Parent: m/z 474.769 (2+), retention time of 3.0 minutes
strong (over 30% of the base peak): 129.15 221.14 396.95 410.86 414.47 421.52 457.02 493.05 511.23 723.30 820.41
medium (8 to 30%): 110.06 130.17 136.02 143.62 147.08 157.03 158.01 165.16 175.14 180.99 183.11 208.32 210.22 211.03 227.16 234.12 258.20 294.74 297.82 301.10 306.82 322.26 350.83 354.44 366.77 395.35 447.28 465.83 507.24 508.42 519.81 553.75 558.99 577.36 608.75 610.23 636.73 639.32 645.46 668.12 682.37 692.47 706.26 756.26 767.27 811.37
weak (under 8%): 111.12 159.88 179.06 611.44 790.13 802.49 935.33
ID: KPLYHYK [almost certain, 99%]
Mods: none
Molecular formula: C47H69N11O10
Intensity explained: 33%
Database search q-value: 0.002
What each peak is: 110.06: Imm-H; 129.15: y1-H2O+; 136.02: Imm-Y; 147.08: y1+; 322.26: b3-NH3+; 410.86: y6++; 447.28: y3+; 465.83: precursor-H2O++; 610.23: y4+; 639.32: b5+; 723.30: y5+; 802.49: b6+; 820.41: y6+

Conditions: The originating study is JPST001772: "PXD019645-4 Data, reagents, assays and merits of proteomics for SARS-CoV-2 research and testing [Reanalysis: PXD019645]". The proteins had been digested by trypsin. Acquisition instrument: Orbitrap Fusion Lumos. MS2 resolution: low (0.5 m/z tolerance).